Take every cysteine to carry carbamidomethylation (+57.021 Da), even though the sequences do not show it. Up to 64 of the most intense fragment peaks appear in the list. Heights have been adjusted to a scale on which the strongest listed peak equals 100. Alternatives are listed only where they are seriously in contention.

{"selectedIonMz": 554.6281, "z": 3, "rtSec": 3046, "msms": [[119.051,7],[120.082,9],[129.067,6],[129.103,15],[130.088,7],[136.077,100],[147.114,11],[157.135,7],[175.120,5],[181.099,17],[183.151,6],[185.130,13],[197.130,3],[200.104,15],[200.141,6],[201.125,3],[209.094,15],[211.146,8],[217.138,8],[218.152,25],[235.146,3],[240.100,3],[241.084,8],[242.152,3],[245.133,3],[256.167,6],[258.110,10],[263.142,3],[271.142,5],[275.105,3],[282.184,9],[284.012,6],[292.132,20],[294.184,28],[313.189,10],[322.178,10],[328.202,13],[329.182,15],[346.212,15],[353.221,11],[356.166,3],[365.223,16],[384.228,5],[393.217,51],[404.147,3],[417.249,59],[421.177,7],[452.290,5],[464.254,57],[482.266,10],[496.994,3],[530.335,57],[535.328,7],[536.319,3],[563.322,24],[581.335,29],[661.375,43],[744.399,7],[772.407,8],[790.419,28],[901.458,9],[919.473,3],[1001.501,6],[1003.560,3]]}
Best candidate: EPLAAVYQEMLAQAK
Match probability: 99%
Modifications: none
Monoisotopic mass: 1660.8494 Da
Precursor error: +7.8 ppm
Intensity explained: 86%
Bond coverage: 10 of 14
Source protein: Ras GTPase-activating-like protein IQGAP3 (IQGAP3, Q86VI3)
Position in protein: 242-256
Organism: Homo sapiens
Observed mass: 1660.862 Da
Order taken from the database: E1-A5
Explained peaks:
129.103: y1-H2O+
130.088: y1-NH3+
136.077: Y immonium
147.114: y1+
157.135: int(LA-CO)
183.151: int(PL-CO)
185.130: int(LA)
200.104: int(AQ)
200.141: y2-H2O+
201.125: y2-NH3+
209.094: b2-H2O+
211.146: int(PL)
217.138: int(ML-CO)
218.152: y2+
235.146: int(VY-CO)
240.100: int(QE-H2O)
242.152: int(AAV)
245.133: int(ML)
256.167: int(LAA)
258.110: int(QE)
263.142: int(VY)
271.142: int(AQA)
282.184: int(PLA)
292.132: int(YQ)
313.189: int(LAQ)
322.178: b3-H2O+
328.202: y3-H2O+
329.182: y3-NH3+
346.212: y3+
353.221: int(PLAA)
384.228: int(LAQA)
393.217: b4-H2O+
417.249: y4+
421.177: int(YQE)
452.290: int(PLAAV)
464.254: b5-H2O+
482.266: b5+
530.335: y5+
563.322: b6-H2O+
581.335: b6+
661.375: y6+
744.399: b7+
772.407: y7-H2O+
790.419: y7+
901.458: y8-NH3+
1001.501: b9+

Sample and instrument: The sample analysed here came from Homo sapiens. Peptides were produced with trypsin as the protease. Which fragmentation method? HCD.